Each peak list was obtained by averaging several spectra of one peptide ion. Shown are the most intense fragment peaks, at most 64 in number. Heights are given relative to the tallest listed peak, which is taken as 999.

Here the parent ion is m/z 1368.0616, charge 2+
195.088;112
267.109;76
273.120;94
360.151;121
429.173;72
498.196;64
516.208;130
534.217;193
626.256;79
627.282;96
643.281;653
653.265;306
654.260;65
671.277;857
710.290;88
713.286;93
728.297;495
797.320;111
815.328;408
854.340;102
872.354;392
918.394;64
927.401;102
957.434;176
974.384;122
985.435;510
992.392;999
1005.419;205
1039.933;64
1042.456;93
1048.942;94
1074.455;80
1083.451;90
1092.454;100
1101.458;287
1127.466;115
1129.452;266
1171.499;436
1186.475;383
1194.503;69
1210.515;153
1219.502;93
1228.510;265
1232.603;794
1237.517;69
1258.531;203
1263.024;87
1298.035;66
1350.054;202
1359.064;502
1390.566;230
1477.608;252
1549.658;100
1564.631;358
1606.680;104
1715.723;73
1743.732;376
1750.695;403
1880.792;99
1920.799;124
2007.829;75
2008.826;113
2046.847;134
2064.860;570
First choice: SSSSGQHGSGLGESSGFGHHESSSGQSSS
Confidence: 0.99
Modified residues: none; Molecular formula: C106H159N37O49; Intensity explained: 86%; Backbone bonds with an ion: 19 of 28; Protein: Hornerin (HRNR, Q86YZ3); Order not shown by the fragments: S4-Q6, G16-F17, S24-Q26
Assigned peaks: 195.088 -> int. HG, 267.109 -> int. HE, 273.120 -> int. SGQ, 360.151 -> int. SSGQ, 516.208 -> b6-H2O, 534.217 -> b6, 643.281 -> a7, 653.265 -> b7-H2O, 654.260 -> b7-H2O iso1, 671.277 -> b7, 710.290 -> b8-H2O, 728.297 -> b8, 797.320 -> b9-H2O, 815.328 -> b9, 854.340 -> b10-H2O, 872.354 -> b10, 957.434 -> a11, 974.384 -> y10-H2O, 985.435 -> b11, 992.392 -> y10, 1005.419 -> b21++, 1039.933 -> b22-H2O++, 1042.456 -> b12, 1048.942 -> b22++, 1083.451 -> b23-H2O++, 1092.454 -> b23++, 1101.458 -> y23++, 1127.466 -> b24-NH3++, 1129.452 -> y11, 1171.499 -> b13, 1186.475 -> y12, 1219.502 -> b26-H2O++, 1228.510 -> b26++, 1237.517 -> y26++, 1258.531 -> b14, 1263.024 -> b27-H2O++, 1359.064 -> prec-H2O++, 1390.566 -> y14, 1477.608 -> y15, 1549.658 -> b17, 1564.631 -> y16, 1606.680 -> b18, 1715.723 -> a19, 1743.732 -> b19, 1750.695 -> y18, 1880.792 -> b20, 1920.799 -> y20, 2007.829 -> y21, 2008.826 -> y21 iso1, 2046.847 -> y22-H2O, 2064.860 -> y22

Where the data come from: Derived from Homo sapiens. Peptides were fragmented with HCD.